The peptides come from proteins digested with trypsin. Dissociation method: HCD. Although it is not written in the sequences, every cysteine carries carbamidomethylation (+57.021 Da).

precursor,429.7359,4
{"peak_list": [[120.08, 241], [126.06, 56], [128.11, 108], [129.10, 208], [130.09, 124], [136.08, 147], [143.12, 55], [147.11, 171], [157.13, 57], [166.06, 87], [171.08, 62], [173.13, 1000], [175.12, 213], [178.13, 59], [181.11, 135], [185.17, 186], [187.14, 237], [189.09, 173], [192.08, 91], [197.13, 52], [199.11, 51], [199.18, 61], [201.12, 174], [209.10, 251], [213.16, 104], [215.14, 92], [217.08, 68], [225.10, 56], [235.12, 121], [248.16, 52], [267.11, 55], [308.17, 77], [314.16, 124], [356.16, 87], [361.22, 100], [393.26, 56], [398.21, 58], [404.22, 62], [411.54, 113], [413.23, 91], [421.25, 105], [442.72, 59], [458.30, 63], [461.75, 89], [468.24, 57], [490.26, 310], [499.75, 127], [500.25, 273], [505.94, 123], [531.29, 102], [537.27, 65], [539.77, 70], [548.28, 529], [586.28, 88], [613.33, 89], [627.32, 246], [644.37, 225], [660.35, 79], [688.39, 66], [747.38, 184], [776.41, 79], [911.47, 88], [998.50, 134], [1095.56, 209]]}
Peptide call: SILVAHPSGNIHEVSR, 0.99
Modifications: none | Precursor mass error: +1.8 ppm | Bond coverage: 10 of 15 | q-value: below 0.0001 | Precursor neutral mass: 1714.914 Da | Order not fixed by the main ion series: S1-I2, V4-A5, G9-I11, V14-S15
Peaks accounted for: a2 = 173.13, y10 2+ = 548.28, y4 = 490.26, internal AH = 209.10, y5 = 627.32, y1 = 175.12, y10 = 1095.56, internal LV-CO = 185.17, b2 = 201.12, internal AH-CO = 181.11, y9 = 998.50, y9 2+ = 499.75, y5 2+ = 314.16, y14 3+ = 505.94, internal HP = 235.12, y11 3+ = 411.54, internal LVAH = 421.25, internal LV = 213.16, y3 = 361.22, y8 = 911.47, internal PSGN = 356.16, internal VAH = 308.17, y10-NH3 2+ = 539.77, y13 3+ = 468.24, internal HE = 267.11